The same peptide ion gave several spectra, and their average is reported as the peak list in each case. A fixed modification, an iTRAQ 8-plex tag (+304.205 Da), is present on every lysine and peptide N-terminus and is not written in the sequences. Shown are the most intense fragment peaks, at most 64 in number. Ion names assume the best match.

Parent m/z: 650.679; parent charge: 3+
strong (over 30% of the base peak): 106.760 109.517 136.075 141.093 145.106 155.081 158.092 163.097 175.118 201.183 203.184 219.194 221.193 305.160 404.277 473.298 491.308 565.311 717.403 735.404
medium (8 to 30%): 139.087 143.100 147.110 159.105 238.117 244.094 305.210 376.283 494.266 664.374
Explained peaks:
175.118	y(1)
494.266	y(4)
565.311	y(5)
664.374	y(6)
735.404	y(7)
404.277	b(1)
491.308	b(2)
717.403	b(4)
158.092	y(1)-NH3
305.160	y(2)-NH3
473.298	b(2)-H2O
376.283	a(1)
155.081	internal-PG
244.094	internal-QD
305.210	intact tag
Best candidate: VSPEPGTQDAVAATFR, confident
Modified residues: only the fixed ones; Chemical formula: C78[13C]7H136N23[15N]O28; Matched intensity: 56%; Backbone bonds with an ion: 8 of 15; Order taken from the database: P3-E4, P5-D9, A13-F15

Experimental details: The origin of the sample is Arabidopsis thaliana. The technique used to fragment the peptides was HCD.